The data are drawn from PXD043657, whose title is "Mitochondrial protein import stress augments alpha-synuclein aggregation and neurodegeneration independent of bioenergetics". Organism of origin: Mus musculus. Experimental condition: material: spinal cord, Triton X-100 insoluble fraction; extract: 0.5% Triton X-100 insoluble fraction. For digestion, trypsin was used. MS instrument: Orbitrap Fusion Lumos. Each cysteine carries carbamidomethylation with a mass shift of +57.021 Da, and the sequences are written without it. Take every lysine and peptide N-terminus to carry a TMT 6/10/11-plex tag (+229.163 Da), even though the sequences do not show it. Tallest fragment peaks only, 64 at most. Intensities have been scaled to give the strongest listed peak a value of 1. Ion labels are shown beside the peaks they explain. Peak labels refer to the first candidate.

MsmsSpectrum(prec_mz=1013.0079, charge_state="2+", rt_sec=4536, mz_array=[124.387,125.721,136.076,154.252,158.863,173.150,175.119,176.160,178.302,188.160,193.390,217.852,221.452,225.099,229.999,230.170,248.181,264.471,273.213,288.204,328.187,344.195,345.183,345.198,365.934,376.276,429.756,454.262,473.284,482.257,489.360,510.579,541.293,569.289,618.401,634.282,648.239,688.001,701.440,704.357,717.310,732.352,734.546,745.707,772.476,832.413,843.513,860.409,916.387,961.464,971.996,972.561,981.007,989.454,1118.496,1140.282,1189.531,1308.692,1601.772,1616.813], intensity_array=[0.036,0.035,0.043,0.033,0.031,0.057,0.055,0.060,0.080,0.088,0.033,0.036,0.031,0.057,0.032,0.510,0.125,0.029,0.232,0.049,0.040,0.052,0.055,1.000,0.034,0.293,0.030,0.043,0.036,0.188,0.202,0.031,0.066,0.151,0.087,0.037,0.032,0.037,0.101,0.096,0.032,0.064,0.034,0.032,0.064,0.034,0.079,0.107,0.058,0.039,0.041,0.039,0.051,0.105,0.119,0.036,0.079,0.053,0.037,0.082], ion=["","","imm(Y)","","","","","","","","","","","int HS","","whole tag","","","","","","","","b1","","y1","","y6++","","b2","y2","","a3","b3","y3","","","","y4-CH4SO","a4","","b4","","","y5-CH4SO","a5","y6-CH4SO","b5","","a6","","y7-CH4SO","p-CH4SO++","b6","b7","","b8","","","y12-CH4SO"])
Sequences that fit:
  DHSYQEEAAM(+15.99)ELK - 99%
Modified residues: oxidation on M10 | Theoretical neutral mass: 2023.9927 Da | Intensity explained: 68% | Bond coverage: 11 of 12 | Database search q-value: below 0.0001 | Taxon: Mus musculus | Precursor neutral mass: 2024.001 Da | Stretches of unproven order: A9-M10